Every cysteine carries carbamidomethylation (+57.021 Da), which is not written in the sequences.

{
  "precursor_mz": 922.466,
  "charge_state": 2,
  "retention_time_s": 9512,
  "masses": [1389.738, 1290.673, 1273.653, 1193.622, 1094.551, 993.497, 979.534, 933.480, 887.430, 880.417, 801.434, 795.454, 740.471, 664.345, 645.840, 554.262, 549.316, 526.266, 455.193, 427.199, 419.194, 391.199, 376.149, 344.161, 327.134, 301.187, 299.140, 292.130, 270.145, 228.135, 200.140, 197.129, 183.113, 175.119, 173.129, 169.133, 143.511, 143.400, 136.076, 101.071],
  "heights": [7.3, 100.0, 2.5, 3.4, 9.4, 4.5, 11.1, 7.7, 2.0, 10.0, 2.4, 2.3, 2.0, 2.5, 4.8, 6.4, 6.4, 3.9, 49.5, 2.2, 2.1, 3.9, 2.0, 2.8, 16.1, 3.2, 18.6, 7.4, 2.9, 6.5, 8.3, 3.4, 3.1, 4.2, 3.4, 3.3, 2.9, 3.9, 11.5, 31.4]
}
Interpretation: YYQVPVTLSEDVFQR
Match confidence: near certain, 99%
Modified residues: none | Chemical formula: C85H126N20O26 | Calculated mass: 1842.9152 Da | Bond coverage: 10 of 14 | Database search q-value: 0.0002 | Measured neutral mass: 1842.917 Da
Peaks accounted for: 175.119 [y1 +R]; 549.316 [y4 +VFQ]; 664.345 [y5 +D]; 880.417 [y7 +SE]; 993.497 [y8 +L]; 1094.551 [y9 +T]; 1193.622 [y10 +V]; 1290.673 [y11 +P]; 645.840 [y11^2]; 1389.738 [y12 +V]; 327.134 [b2 +YY]; 455.193 [b3 +Q]; 554.262 [b4 +V]; 1273.653 [y11-17]; 299.140 [a2]; 427.199 [a3]; 526.266 [a4]; 169.133 [internal-VP-28]; 197.129 [internal-VP]; 200.140 [internal-QV-28]; 228.135 [internal-QV]; 292.130 [internal-YQ]; 391.199 [internal-YQV]; 101.071 [immonium Q]; 136.076 [immonium Y]

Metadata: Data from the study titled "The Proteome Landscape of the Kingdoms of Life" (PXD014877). Conditions of this sample: organism: Gallus gallus; fraction: high-pH fraction 7. Protease used: trypsin. These are HCD spectra acquired on Q Exactive.